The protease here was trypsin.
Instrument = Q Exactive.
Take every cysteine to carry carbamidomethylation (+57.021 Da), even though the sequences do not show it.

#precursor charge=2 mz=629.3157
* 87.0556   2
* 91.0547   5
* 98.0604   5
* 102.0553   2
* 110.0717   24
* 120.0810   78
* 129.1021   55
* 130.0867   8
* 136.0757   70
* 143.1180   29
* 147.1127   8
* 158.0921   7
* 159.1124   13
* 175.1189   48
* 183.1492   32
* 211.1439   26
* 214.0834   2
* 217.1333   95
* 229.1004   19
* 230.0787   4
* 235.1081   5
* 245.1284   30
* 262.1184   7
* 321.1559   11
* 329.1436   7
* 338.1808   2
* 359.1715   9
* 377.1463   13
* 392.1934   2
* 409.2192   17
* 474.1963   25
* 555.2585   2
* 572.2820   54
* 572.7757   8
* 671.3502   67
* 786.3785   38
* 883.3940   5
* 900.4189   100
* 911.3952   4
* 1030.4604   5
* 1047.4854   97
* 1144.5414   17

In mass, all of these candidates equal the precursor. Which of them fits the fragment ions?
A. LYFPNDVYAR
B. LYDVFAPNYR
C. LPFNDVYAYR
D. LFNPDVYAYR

The answer is C, LPFNDVYAYR. Matched b and y ions: 4 for A, 4 for B, 11 for C and 8 for D.

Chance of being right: 0.99
Peak annotations: 87.0556 [imm N]; 120.0810 [imm F]; 136.0757 [imm Y]; 158.0921 [y1-NH3]; 175.1189 [y1]; 183.1492 [a2]; 211.1439 [b2]; 217.1333 [internal-PF-CO]; 230.0787 [internal-ND]; 235.1081 [internal-YA]; 245.1284 [internal-PF]; 262.1184 [internal-FN]; 321.1559 [y2-NH3]; 329.1436 [internal-NDV]; 338.1808 [y2]; 359.1715 [internal-PFN]; 377.1463 [internal-FND]; 392.1934 [y3-NH3]; 409.2192 [y3]; 474.1963 [internal-PFND]; 555.2585 [y4-NH3]; 572.2820 [y4]; 572.7757 [y9^2]; 671.3502 [y5]; 786.3785 [y6]; 883.3940 [y7-NH3]; 900.4189 [y7]; 1030.4604 [y8-NH3]; 1047.4854 [y8]; 1144.5414 [y9]